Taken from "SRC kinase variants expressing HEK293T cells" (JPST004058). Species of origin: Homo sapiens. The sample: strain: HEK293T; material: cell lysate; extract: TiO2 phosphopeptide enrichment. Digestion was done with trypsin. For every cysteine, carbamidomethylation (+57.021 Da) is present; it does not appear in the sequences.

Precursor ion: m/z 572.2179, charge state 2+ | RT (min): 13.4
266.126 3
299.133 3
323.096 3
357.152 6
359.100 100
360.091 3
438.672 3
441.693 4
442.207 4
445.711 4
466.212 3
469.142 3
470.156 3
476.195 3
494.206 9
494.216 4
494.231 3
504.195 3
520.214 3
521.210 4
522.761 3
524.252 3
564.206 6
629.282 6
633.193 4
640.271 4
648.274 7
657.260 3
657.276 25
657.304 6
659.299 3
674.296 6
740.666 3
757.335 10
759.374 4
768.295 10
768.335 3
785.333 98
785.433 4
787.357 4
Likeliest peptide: HQNNYQPY[+79.9663]
Chance of being right: 0.98
Lower-ranked matches: none
Modifications: phosphorylation on Y8
Molecular formula: C47H63N14O18P
Precursor error: +2.6 ppm
Source protein: Heterogeneous nuclear ribonucleoprotein D-like (HNRNPDL, O14979)
Residues: 413-420
Cleavage: one end was not made by the enzyme
Order not fixed by the main ion series: H1-Q2
Peak annotations: 359.100 (y2), 785.333 (b6), 657.276 (b5), 768.295 (b6-NH3), 757.335 (a6), 494.206 (b4), 357.152 (int QNN), 629.282 (a5), 441.693 (b7²⁺), 633.193 (y4-NH3), 520.214 (int QNNY), 466.212 (a4), 476.195 (b4-H2O), 266.126 (b2)